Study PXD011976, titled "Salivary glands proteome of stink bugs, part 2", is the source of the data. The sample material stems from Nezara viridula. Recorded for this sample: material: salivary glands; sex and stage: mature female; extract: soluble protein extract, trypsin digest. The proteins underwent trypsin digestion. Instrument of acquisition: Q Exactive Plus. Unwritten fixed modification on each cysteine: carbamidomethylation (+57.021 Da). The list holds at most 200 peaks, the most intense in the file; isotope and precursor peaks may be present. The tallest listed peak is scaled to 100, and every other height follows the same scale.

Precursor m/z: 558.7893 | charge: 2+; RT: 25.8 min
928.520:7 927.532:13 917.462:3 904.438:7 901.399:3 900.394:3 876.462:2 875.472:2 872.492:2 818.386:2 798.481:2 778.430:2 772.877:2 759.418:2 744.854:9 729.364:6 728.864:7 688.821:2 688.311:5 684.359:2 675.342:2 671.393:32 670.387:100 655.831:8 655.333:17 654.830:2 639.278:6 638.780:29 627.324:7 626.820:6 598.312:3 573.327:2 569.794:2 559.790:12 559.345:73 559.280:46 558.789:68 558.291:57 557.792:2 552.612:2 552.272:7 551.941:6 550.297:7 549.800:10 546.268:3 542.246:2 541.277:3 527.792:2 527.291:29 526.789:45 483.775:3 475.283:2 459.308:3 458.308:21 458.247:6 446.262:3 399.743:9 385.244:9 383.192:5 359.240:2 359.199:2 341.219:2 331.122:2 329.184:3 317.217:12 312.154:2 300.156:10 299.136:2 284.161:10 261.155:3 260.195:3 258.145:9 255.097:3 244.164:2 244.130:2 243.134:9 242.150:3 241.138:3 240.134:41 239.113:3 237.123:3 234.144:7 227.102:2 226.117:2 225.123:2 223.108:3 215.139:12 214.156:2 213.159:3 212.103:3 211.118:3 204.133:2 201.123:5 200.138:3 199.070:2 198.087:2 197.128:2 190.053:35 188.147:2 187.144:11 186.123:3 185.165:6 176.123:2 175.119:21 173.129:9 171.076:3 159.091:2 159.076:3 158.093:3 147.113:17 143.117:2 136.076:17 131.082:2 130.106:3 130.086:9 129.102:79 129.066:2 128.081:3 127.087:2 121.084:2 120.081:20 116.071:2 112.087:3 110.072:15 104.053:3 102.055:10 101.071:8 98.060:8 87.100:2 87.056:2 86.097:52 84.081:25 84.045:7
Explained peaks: y1 +R = 175.119, y3 +LA = 359.240, y4 +V = 458.308, y6 +PD = 670.387, y7 +K = 798.481, y7 2+ = 399.743, y8 +E = 927.532, b1 +(+42.01)-M(+15.99) = 190.053, y1-NH3 = 158.093, b2-CH4SO = 255.097, b3-CH4SO = 383.192, parent-CH4SO 2+ = 526.789, parent 2+ = 558.789, internal PDV = 312.154, E-H2O immonium = 84.045, K-NH3 immonium = 84.081, L/I immonium = 86.097, E immonium = 102.055, M immonium = 104.053, R-NH3 immonium = 112.087, L/I immonium 13C = 87.100, y1 13C = 176.123, y4 13C = 459.308, parent-CH4SO 2+ 13C = 527.291, parent-CH4SO 2+ 13C2 = 527.792, y6 13C = 671.393
Top candidate: (+42.01)-M(+15.99)EKPDVLAR (prob. 0.99)
PTMs: acetylation on the N-terminus and oxidation on M1 | Calculated mass: 1115.5645 Da | Error: -0.4 ppm | Share of listed intensity explained: 38% | Bond coverage: 6 of 8 | Taxon: Nezara viridula